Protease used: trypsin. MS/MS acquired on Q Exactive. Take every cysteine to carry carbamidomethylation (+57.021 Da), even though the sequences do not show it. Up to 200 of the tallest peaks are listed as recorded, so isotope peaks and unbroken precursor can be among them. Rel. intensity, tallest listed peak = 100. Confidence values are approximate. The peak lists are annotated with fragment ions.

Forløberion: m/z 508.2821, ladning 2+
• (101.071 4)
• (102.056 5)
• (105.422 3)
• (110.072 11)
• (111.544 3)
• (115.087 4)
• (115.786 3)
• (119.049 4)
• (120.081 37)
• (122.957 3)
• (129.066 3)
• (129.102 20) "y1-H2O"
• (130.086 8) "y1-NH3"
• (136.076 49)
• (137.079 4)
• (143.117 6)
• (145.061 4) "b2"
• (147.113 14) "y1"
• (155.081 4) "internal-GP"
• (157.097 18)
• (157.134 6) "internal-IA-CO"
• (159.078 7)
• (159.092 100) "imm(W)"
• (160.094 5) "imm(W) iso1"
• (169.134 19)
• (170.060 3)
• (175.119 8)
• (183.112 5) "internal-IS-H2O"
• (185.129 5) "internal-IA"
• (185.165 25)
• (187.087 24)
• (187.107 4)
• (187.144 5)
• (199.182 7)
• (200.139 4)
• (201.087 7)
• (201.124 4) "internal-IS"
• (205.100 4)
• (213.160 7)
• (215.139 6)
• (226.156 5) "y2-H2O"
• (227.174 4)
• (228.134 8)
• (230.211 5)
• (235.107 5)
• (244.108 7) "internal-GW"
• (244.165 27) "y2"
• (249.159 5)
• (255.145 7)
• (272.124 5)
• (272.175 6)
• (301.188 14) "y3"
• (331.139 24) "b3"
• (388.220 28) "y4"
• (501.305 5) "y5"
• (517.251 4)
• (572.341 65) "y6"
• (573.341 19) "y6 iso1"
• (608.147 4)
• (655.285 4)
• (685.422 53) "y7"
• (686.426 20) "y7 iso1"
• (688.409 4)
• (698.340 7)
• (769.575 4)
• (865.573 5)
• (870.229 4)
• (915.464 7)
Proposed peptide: SGWIAISGPK
Chance of being right: 0.99
PTMs: none | Calculated mass: 1014.5498 Da | Precursor mass error: -0.2 ppm | Explained intensity: 54% | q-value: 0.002 | Measured neutral mass: 1014.550 Da | Residues the ladder does not order: S1-G2